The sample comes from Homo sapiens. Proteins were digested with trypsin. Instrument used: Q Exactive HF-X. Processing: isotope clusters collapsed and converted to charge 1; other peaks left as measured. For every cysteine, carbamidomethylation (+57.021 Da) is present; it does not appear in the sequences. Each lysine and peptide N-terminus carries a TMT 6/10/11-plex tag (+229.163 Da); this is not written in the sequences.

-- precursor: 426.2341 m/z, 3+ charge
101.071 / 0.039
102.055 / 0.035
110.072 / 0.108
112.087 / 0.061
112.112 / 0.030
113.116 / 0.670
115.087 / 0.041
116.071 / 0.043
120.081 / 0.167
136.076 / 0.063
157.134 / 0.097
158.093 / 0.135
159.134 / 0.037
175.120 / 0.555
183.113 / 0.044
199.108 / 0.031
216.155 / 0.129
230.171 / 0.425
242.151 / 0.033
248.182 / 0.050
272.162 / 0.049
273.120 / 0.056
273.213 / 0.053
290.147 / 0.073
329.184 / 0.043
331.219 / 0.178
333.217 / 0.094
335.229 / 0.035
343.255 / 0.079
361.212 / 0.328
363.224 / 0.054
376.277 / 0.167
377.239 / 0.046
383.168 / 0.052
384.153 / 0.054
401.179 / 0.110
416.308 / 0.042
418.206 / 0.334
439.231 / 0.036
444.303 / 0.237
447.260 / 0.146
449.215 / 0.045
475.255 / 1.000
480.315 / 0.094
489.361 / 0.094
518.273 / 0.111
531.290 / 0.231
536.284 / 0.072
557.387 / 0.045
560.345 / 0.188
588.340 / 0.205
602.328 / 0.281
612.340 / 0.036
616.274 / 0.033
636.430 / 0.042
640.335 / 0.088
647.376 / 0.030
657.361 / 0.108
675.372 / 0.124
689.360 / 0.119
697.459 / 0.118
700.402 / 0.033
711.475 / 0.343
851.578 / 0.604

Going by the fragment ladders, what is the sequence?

Charge 3+ and m/z 426.2341 put the neutral mass of the precursor at 1275.680 Da.

y series, C-terminal residue first, counted from water plus a proton (19.018):
y1 175.120: +156.102 = R
y2 290.147: +115.027 = D
y3 418.206: +128.059 = Q
y4 531.290: +113.084 = L/I
y5 602.328: +71.038 = A
y6 689.360: +87.032 = S
Intact peptide (MH+) less the final y ion: 587.33 = a stretch of undetermined residues

The b series goes from the N-terminus, and its starting value is a proton (1.007):
b1 361.212: +360.205 = M with the terminal +229.16
b2 475.255: +114.043 = N
b3 588.340: +113.085 = L/I
b4 675.372: +87.032 = S

matched_peptide = MNLSAIQDR; calculated_mass = 1275.681 Da. These steps cannot tell L from I.

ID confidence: very strong
Marked peaks: immonium Q at 101.071 | immonium R-NH3 at 112.087 | y1-NH3+ at 158.093 | y1+ at 175.120 | tag ion at 230.171 | internal-IQ at 242.151 | internal-LSA at 272.162 | y2-NH3+ at 273.120 | y2+ at 290.147 | a1+ at 333.217 | b1+ at 361.212 | y3-NH3+ at 401.179 | y3+ at 418.206 | a2+ at 447.260 | b2+ at 475.255 | y4+ at 531.290 | a3+ at 560.345 | b3+ at 588.340 | y5+ at 602.328 | a4+ at 647.376 | b4-H2O+ at 657.361 | b4+ at 675.372 | y6+ at 689.360